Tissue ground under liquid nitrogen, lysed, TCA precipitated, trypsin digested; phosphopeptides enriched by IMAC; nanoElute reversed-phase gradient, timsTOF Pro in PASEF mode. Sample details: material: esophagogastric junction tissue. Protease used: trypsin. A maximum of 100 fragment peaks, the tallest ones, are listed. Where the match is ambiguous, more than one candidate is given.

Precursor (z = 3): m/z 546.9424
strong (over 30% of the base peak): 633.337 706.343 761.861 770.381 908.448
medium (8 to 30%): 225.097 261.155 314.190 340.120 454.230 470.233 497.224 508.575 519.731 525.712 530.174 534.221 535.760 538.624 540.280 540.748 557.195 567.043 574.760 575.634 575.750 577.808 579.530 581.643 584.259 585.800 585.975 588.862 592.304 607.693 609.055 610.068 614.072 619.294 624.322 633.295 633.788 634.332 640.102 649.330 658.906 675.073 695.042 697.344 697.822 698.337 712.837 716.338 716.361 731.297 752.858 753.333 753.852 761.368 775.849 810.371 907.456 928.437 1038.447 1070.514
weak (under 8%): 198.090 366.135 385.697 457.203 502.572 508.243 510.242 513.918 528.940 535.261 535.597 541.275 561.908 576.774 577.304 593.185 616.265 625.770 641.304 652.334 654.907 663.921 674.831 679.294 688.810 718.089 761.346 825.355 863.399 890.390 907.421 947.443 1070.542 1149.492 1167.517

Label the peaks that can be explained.
261.155 y2+; 633.337 y5+; 385.697 y6++; 907.456 y7+; 454.230 y7++; 1070.514 y8+; 535.760 y8++; 592.304 y9++; 649.330 y10++; 706.343 y11++; 770.381 y12++; 513.918 y12+++; 633.295 b10++; 697.822 y11-NH3++; 761.861 y12-NH3++; 1149.492 b9-NH3+; 574.760 b9-H2O++; 541.275 p-NH3+++; 470.233 int(QNNL); 534.221 int(HHC(+57.02)V)

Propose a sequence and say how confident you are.
VQNNLYHHC(+57.02)VINK
Conf.: confident